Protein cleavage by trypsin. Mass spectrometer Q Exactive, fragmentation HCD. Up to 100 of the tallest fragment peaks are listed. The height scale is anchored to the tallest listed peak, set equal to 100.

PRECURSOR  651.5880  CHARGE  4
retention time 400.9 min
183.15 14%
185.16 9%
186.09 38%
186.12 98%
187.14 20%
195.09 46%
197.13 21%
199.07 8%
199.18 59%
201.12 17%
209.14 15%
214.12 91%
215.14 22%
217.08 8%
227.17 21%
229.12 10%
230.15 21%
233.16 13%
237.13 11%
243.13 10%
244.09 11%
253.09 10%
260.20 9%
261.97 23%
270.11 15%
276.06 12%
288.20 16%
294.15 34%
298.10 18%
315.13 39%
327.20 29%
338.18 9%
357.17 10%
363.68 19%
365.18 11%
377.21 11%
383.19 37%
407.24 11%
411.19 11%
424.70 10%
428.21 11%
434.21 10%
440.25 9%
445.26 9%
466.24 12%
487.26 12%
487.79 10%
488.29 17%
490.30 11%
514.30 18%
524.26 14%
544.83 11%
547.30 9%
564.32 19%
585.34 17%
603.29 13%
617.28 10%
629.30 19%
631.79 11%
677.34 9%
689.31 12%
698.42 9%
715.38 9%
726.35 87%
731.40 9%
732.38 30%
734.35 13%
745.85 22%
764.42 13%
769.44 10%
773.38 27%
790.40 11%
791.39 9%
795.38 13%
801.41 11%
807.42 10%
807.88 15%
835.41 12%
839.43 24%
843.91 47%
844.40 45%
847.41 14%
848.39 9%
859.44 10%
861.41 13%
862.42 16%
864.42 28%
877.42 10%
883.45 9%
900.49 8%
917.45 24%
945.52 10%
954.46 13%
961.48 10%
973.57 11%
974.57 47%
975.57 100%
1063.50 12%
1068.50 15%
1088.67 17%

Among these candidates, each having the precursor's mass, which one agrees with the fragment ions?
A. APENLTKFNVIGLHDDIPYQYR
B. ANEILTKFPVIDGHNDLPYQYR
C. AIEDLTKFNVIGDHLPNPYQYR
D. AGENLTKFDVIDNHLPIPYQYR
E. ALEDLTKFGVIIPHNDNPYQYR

B (ANEILTKFPVIDGHNDLPYQYR).

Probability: 0.99
Annotated peaks: 186.09 (b2), 298.10 (b3-NH3), 315.13 (b3), 338.18 (y2), 357.17 (int NEI), 363.68 (y5++), 377.21 (b7-NH3++), 411.19 (b4-NH3), 428.21 (b4), 466.24 (y3), 490.30 (int LTKF), 603.29 (y9++), 629.30 (y4), 631.79 (y10++), 689.31 (y11++), 726.35 (y5), 745.85 (y12++), 795.38 (y13++), 835.41 (y14-NH3++), 839.43 (y6), 843.91 (y14++), 917.45 (y15++), 954.46 (y7), 1068.50 (y8)